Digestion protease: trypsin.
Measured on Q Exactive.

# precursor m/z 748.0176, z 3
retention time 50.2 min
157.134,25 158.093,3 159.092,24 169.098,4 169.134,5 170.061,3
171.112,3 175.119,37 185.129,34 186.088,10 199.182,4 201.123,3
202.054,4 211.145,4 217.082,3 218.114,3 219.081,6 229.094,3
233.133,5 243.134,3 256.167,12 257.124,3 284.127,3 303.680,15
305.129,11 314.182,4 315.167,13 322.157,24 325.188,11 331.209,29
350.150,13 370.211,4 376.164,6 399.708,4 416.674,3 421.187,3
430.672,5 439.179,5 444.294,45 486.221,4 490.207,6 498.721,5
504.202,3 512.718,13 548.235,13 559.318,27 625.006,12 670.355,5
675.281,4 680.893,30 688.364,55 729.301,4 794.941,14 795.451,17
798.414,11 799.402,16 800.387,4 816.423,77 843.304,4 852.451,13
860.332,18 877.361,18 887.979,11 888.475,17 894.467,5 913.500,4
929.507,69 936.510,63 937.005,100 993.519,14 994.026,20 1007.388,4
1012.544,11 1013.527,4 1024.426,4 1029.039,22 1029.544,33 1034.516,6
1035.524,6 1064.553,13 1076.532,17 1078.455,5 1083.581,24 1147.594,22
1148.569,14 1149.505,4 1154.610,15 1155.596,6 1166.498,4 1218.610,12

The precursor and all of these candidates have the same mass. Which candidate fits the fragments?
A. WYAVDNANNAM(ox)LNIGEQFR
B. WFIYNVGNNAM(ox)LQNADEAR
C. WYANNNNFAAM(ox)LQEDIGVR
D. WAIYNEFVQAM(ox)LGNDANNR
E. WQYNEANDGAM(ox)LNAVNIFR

C, which is WYANNNNFAAM(ox)LQEDIGVR. b and y ions that find a matching peak: 3 for A, 1 for B, 15 for C, 1 for D and 1 for E.

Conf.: 99%
Ions assigned: {"y1": 175.119, "y3": 331.209, "y4": 444.294, "y5": 559.318, "y6": 688.364, "y7": 816.423, "y8": 929.507, "y9": 1076.532, "y10": 1147.594, "y11": 1218.610, "b2": 350.150, "b3": 421.187, "b7": 877.361, "b8": 1024.426, "b10": 1166.498, "y1-NH3": 158.093, "y3-NH3": 314.182, "y6-H2O": 670.355, "y7-H2O": 798.414, "y7-NH3": 799.402, "y7-H2O²⁺": 399.708, "y9-CH4SO": 1012.544, "y10-CH4SO": 1083.581, "y11-CH4SO": 1154.610, "b7-NH3": 860.332, "b8-NH3": 1007.388, "b9-NH3": 1078.455, "a2": 322.157, "int. IG": 171.112, "int. AN": 186.088, "int. AM(ox)": 219.081, "int. NN": 229.094, "int. NNF": 376.164, "int. LQED": 486.221, "int. NNNF": 490.207, "Imm-W": 159.092}